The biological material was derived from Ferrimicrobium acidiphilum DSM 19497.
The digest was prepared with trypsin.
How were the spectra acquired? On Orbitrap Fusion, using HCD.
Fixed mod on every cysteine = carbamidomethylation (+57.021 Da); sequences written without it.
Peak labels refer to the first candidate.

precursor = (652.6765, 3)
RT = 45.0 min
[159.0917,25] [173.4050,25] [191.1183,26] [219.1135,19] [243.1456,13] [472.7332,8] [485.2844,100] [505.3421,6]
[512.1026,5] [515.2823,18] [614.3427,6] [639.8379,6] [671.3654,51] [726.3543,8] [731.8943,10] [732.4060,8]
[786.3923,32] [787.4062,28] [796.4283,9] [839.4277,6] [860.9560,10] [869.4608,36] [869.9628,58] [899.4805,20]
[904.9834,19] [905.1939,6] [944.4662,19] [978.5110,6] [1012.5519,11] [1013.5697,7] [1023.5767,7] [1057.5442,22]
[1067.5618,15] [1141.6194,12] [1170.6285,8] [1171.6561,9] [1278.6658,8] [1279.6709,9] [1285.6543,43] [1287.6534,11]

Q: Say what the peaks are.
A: 485.28 [y4] | 243.15 [y4++] | 671.37 [y5] | 786.39 [y6] | 899.48 [y7] | 1012.55 [y8] | 1141.62 [y9] | 1278.67 [y10] | 639.84 [y10++] | 731.89 [y12++] | 869.46 [y14++] | 904.98 [y15++] | 219.11 [b2] | 944.47 [b8] | 472.73 [b8++] | 1057.54 [b9] | 1170.63 [b10] | 1285.65 [b11] | 787.41 [y13-NH3++] | 860.96 [y14-NH3++] | 191.12 [a2] | 978.51 [precursor++] | 159.09 [Imm-W] | 869.96 [y14++ iso1] | 1279.67 [y10 iso1]

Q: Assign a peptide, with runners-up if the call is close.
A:
#1 FAFQLAHELLDWPVNR	0.99

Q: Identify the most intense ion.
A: Assignment for m/z 485.2844: y4, i.e. the last 4 residues (PVNR), charge 1+.

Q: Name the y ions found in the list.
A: y4, y5, y6, y7, y8, y9, y10, y12, y14 and y15.